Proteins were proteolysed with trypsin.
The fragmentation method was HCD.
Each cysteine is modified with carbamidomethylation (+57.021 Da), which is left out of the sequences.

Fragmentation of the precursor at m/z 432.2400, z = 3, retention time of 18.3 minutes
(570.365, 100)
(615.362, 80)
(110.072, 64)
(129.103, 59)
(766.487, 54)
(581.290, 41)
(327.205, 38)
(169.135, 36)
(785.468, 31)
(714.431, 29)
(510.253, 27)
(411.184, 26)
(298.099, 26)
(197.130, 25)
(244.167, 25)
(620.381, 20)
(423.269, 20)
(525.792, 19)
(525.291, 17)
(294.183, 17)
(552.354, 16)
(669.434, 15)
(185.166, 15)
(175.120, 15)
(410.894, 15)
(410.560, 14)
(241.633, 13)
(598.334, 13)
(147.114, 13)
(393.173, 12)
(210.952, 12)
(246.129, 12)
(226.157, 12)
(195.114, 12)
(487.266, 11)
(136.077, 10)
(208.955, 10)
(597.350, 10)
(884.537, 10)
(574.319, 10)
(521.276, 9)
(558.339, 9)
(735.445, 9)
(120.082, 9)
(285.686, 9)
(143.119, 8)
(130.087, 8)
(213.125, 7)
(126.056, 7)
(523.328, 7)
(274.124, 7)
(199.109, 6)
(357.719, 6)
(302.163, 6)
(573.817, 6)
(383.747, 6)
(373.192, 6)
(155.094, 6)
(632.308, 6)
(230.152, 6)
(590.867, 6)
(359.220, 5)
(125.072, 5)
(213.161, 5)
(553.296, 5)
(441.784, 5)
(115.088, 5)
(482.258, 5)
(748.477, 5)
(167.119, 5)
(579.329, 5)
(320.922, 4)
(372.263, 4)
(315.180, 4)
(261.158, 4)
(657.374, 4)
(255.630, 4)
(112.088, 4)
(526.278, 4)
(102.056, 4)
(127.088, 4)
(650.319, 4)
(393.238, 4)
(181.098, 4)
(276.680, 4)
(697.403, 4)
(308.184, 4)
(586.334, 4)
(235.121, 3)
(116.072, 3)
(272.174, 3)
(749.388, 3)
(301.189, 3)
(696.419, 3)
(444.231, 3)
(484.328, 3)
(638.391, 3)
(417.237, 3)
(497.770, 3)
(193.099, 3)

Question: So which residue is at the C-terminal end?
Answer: Lysine (K).

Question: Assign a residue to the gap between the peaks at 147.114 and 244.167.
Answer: The spacing comes out at 97.053. That corresponds to proline (P), residue mass 97.053.

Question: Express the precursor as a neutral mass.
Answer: 1293.698 Da, the result of (m/z minus 1.00728) times 3.

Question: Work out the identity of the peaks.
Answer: 615.362 (y6) | 110.072 (imm H) | 129.103 (y1-H2O) | 581.290 (b5) | 327.205 (internal VAVG) | 785.468 (y8) | 714.431 (y7) | 510.253 (b4) | 411.184 (b3) | 298.099 (b2) | 244.167 (y2) | 598.334 (y6-NH3) | 147.114 (y1) | 393.173 (b3-H2O) | 226.157 (y2-H2O) | 597.350 (y6-H2O) | 884.537 (y9) | 558.339 (y5) | 130.087 (y1-NH3) | 357.719 (y7²⁺) | 373.192 (internal CLV) | 553.296 (a5) | 482.258 (a4) | 579.329 (y11²⁺) | 315.180 (internal GTR) | 255.630 (b4²⁺) | 112.088 (imm R-NH3) | 526.278 (b10²⁺) | 393.238 (y8²⁺) | 697.403 (y7-NH3) | 308.184 (y6²⁺) | 301.189 (y3) | 696.419 (y7-H2O) | 444.231 (internal CLVA) | 497.770 (b9²⁺)

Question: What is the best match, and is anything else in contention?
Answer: HCLVAVGTRGPK (prob. 90%)

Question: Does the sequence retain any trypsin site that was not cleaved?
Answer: The missed-cleavage count is 1, with no cut after R9.

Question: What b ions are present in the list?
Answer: b2, b3, b4, b5, b9 and b10.

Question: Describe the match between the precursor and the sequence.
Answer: The calculated value is m/z 432.2398, and the resulting error is +0.5 ppm.

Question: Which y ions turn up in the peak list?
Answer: y1, y2, y3, y5, y6, y7, y8, y9 and y11.